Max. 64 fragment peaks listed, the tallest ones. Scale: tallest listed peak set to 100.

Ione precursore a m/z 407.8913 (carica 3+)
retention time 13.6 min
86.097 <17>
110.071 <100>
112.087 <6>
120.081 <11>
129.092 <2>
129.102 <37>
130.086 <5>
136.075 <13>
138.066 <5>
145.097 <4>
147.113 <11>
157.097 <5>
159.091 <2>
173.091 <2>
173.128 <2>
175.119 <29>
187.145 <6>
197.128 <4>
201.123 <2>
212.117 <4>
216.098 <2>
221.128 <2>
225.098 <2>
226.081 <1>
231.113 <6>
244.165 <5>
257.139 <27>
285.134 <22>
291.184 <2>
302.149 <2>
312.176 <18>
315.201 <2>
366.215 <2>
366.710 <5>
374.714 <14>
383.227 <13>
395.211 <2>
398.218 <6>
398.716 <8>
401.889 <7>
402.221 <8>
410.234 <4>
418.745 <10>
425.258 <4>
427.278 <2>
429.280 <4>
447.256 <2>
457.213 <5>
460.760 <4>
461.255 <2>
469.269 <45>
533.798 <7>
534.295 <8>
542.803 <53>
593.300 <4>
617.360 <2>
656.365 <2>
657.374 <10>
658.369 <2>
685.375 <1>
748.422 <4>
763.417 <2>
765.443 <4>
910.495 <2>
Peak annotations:
y1	175.119
y4²⁺	291.184
y6	765.443
y6²⁺	383.227
y7²⁺	418.745
y8²⁺	469.269
y9²⁺	542.803
b2	285.134
y3-NH3	427.278
y6-NH3	748.422
y6-NH3²⁺	374.714
y7-NH3²⁺	410.234
y8-NH3²⁺	460.760
y9-H2O²⁺	533.798
y9-NH3²⁺	534.295
a2	257.139
p-H2O³⁺	401.889
int TA-CO	145.097
int TA	173.091
int SH	225.098
imm. L/I	86.097
imm. H	110.071
imm. R-NH3	112.087
imm. F	120.081
p-H2O³⁺ isotope	402.221
Sequences that fit:
1. HFTAPSHIRR (99%)
Monoisotopic mass: 1220.6527 Da; Mass error: -0.5 ppm; Intensity explained: 67%; Bond coverage: 6 of 9; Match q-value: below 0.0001; From protein: KOW domain-containing protein (100119535, A0A7M7G558); Residues: 18-27; Organism: Nasonia vitripennis; Precursor neutral mass: 1220.652 Da

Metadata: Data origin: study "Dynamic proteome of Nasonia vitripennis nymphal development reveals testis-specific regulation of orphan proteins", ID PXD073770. The material is from Nasonia vitripennis. For digestion, trypsin was used. For these measurements the instrument was Q Exactive HF.